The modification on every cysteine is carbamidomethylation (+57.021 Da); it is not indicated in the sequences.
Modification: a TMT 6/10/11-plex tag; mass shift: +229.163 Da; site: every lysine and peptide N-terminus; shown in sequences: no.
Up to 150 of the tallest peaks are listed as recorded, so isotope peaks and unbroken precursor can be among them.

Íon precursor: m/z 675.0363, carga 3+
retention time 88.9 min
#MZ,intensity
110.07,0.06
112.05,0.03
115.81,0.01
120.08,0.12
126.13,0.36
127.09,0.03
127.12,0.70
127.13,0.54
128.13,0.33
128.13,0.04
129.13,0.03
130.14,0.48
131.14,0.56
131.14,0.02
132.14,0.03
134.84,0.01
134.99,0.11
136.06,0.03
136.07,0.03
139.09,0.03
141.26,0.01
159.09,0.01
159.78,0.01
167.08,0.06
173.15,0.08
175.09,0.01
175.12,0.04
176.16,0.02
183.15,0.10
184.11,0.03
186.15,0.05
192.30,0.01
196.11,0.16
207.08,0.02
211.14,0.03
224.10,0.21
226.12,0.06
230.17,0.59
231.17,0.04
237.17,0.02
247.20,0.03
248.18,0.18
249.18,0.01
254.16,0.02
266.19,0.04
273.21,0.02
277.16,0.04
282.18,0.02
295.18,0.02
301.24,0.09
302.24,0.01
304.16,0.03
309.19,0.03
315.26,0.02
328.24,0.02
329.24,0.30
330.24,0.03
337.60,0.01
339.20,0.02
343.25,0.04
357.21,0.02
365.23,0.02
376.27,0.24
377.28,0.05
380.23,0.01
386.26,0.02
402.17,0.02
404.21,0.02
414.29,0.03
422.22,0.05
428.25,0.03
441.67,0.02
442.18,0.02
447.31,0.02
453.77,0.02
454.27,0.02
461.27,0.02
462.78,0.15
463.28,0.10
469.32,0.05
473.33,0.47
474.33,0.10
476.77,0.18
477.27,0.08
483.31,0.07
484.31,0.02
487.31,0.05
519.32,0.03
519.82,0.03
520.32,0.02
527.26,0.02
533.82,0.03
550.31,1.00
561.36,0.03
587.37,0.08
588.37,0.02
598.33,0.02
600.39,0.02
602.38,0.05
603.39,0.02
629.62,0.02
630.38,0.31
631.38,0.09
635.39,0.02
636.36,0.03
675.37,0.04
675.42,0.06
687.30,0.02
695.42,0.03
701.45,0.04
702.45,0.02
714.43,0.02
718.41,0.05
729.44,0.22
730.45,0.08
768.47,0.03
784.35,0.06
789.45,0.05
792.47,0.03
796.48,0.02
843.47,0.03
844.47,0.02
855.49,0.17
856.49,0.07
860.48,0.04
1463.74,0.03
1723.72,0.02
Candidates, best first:
#1 VPGFVGS[Phospho]PLAAMNPK	0.99
Share of listed intensity explained: 60%
Taxon: Homo sapiens
Measured neutral mass: 2022.087 Da
Order not shown by the fragments: P2-G3, G6-L9
Assigned peaks:
mz,ion
127.12,tag reporter
230.17,intact tag
131.14,tag reporter
127.13,tag reporter
130.14,tag reporter
473.33,y2
126.13,tag reporter
128.13,tag reporter
630.38,b4
329.24,b1
376.27,y1
729.44,b5
855.49,b7-H3PO4
120.08,imm F
474.33,y2 iso1
631.38,b4 iso1
301.24,a1
730.45,b5 iso1
587.37,y3
856.49,b7-H3PO4 iso1
483.31,b3
718.41,y4
602.38,a4
789.45,y5
377.28,y1 iso1
701.45,a5
128.13,tag reporter
231.17,intact tag iso1
860.48,y6
132.14,tag reporter iso1
330.24,b1 iso1
129.13,tag reporter
282.18,int PLA
588.37,y3 iso1
603.39,a4 iso1
702.45,a5 iso1
484.31,b3 iso1
131.14,tag reporter
237.17,y2 2+
302.24,a1 iso1

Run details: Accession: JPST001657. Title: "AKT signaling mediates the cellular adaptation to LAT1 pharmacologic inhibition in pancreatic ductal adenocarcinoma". The specimen is from Homo sapiens. Proteins were cut into peptides with trypsin. The measurements were made on Q Exactive.